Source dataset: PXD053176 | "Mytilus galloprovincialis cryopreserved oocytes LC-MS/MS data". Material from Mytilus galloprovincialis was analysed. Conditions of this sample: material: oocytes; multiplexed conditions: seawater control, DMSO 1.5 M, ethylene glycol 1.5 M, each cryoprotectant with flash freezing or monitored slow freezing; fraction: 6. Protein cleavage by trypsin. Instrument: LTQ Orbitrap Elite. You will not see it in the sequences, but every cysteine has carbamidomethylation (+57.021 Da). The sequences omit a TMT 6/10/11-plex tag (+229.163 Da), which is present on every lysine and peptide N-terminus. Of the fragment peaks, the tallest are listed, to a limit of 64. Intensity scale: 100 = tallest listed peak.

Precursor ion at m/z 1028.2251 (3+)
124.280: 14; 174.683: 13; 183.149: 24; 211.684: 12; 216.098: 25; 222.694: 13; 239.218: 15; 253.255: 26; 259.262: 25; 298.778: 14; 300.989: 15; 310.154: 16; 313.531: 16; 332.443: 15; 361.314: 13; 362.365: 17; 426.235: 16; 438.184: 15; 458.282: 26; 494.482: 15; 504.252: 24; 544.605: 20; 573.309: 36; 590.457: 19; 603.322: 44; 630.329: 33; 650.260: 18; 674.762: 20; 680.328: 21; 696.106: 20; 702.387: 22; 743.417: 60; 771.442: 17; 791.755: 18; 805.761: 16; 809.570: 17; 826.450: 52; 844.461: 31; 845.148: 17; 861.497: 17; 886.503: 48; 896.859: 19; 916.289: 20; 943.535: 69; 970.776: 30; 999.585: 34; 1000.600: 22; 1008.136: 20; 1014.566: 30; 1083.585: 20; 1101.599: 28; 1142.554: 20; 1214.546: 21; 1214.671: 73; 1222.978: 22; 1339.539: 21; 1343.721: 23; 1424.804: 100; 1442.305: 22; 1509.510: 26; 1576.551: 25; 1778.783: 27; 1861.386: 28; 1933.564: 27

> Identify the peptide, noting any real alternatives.
LDN[+0.9840]GLTVASLENNSPISQIALVVNAGSR (prob. 0.99)

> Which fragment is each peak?
1424.804 = y_14 | 1214.671 = b_10 | 943.535 = b_7 | 743.417 = b_5 | 826.450 = b_6-H2O | 886.503 = y_9 | 603.322 = y_6 | 573.309 = b_3 | 999.585 = y_10 | 630.329 = b_4 | 844.461 = b_6 | 1014.566 = b_8 | 1101.599 = b_9 | 458.282 = b_2 | 216.098 = int(SQ) | 504.252 = y_5 | 1343.721 = b_11 | 702.387 = y_7 | 1083.585 = b_9-H2O | 426.235 = int(PISQ)

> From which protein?
Ubiquinol-cytochrome c reductase core subunit 2 (MGAL_10B022994, A0A8B6BL03), residues 42 to 69 (not unique: other genes encoding it, 1).

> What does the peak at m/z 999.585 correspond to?
For m/z 999.585, the assignment is y_10: the last 10 residues (IALVVNAGSR), charge 1+.

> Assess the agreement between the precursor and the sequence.
With a calculated m/z of 1028.2242, the error comes to +0.8 ppm.

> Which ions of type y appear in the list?
y5, y6, y7, y9, y10 and y14.